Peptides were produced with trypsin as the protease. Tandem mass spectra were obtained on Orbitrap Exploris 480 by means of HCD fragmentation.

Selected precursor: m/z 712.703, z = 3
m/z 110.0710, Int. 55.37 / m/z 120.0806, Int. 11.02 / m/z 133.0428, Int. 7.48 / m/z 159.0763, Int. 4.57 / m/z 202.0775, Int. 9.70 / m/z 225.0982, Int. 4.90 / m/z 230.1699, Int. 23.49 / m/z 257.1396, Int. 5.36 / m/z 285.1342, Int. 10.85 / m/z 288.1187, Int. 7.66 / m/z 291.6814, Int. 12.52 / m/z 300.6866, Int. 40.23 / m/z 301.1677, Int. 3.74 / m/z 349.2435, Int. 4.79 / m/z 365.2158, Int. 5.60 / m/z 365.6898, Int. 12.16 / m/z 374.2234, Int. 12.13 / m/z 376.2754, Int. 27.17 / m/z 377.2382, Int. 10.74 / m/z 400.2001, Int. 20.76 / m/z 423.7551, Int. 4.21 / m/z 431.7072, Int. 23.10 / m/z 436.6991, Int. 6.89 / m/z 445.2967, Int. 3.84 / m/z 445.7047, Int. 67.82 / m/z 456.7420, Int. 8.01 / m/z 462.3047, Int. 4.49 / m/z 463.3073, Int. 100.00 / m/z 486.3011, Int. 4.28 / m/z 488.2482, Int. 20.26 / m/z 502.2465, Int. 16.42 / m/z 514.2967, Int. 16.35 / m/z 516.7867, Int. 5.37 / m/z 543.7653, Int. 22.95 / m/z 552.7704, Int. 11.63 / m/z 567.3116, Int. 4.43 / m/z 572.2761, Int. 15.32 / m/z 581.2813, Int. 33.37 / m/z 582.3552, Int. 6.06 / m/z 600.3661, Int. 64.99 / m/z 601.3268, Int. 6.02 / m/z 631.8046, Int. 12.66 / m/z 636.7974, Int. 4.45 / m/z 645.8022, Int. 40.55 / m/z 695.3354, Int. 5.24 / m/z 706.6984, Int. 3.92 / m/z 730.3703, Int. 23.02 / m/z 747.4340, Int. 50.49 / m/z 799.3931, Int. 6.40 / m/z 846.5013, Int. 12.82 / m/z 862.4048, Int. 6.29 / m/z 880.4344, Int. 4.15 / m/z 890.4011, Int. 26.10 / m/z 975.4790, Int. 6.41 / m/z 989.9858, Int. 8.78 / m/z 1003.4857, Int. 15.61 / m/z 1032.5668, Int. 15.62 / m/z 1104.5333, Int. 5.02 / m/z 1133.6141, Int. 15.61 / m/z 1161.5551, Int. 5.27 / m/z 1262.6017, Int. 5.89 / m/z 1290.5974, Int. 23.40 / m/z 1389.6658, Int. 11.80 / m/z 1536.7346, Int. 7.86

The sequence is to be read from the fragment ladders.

Converting the precursor at m/z 712.703 (3+) to neutral mass gives 2135.087 Da.

y series (read from the C-terminus; start 19.018, water plus a proton):
y1 376.2754: +357.2576 = K(+229.16)
y2 463.3073: +87.0319 = S
y3 600.3661: +137.0588 = H
y4 747.4340: +147.0679 = F
y5 846.5013: +99.0673 = V
y ion 1032.5668: +186.0655 = a gap, perhaps W, or A + D, or E + G
y ion 1133.6141: +101.0473 = T
What is left from the last y ion to MH+: 1002.48 = residues left unassigned

The b ladder begins at 1.007 (a proton) and is read from the N-terminus:
b1 377.2382: +376.2309 = F with the terminal +229.16
b2 514.2967: +137.0585 = H
b3 601.3268: +87.0301 = S
b4 730.3703: +129.0435 = E
b5 890.4011: +160.0308 = C(+57.02)
b6 1003.4857: +113.0846 = L/I
b7 1104.5333: +101.0476 = T
b8 1161.5551: +57.0218 = G
b9 1290.5974: +129.0423 = E
b10 1389.6658: +99.0684 = V
b11 1536.7346: +147.0688 = F
From the end of the b ladder to the whole peptide (MH+, less water): 581.35 = residues left unassigned

Calculated mass 2135.088 Da; matched peptide [TMT6plex]-FHSEC[Carbamidomethyl]ITGEVFHSK[TMT6plex]. The ladders do not distinguish L from I.

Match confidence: high
Peak annotations:
H immonium: 110.0710
F immonium: 120.0806
C(cam) immonium: 133.0428
internal TG: 159.0763
internal HS: 225.0982
tag ion: 230.1699
internal FH-CO: 257.1396
internal FH: 285.1342
internal TGE: 288.1187
y3-H2O^2: 291.6814
y3^2: 300.6866
b3^2: 301.1677
a1: 349.2435
y4-H2O^2: 365.2158
b4^2: 365.6898
y4^2: 374.2234
y1: 376.2754
b1: 377.2382
y5^2: 423.7551
b5-H2O^2: 436.6991
y2-H2O: 445.2967
b5^2: 445.7047
y2: 463.3073
a2: 486.3011
b6^2: 502.2465
b2: 514.2967
y7^2: 516.7867
b7-H2O^2: 543.7653
b7^2: 552.7704
y8^2: 567.3116
b8-H2O^2: 572.2761
b8^2: 581.2813
y3-H2O: 582.3552
y3: 600.3661
b3: 601.3268
b9-H2O^2: 636.7974
b9^2: 645.8022
b10^2: 695.3354
p-H2O^3: 706.6984
b4: 730.3703
y4: 747.4340
y5: 846.5013
a5: 862.4048
y13^2: 880.4344
b5: 890.4011
b6: 1003.4857
y7: 1032.5668
b7: 1104.5333
y8: 1133.6141
b8: 1161.5551
a9: 1262.6017
b9: 1290.5974
b10: 1389.6658
b11: 1536.7346